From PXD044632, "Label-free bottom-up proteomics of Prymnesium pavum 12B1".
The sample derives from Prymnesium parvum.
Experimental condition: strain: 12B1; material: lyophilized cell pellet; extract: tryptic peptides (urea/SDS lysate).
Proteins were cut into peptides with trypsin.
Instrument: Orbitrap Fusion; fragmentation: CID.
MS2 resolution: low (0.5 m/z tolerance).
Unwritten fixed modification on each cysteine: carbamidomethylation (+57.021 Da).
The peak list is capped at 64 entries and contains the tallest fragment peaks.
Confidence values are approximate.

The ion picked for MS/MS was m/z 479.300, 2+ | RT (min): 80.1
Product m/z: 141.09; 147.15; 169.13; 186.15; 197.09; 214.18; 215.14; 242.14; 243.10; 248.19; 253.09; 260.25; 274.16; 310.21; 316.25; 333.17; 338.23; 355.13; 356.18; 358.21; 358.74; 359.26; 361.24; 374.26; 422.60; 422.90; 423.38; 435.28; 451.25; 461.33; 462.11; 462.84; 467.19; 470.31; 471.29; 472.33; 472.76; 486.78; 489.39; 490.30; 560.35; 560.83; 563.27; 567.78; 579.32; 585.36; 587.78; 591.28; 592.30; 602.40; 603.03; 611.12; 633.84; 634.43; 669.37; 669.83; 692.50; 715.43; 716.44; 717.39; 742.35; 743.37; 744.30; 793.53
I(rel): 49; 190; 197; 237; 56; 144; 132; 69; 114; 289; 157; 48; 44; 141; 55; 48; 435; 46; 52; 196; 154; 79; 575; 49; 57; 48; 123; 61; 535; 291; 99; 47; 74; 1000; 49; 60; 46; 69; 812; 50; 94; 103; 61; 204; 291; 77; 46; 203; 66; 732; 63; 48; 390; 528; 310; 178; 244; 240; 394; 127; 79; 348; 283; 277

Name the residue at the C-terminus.
It is lysine (K).

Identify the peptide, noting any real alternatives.
1. ELILQLTK (0.99)

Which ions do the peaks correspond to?
y1 = 147.15; b2 = 243.10; y2 = 248.19; b3-18 = 338.23; b3 = 356.18; y6(2+) = 358.21; y3 = 361.24; parent-18(2+) = 470.31; y4-17 = 472.33; y4 = 489.39; y4+i = 490.30; b5-18 = 579.32; y5-17 = 585.36; y5 = 602.40; b6-18 = 692.50; y6 = 715.43; b7-18 = 793.53

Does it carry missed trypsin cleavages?
No site was missed.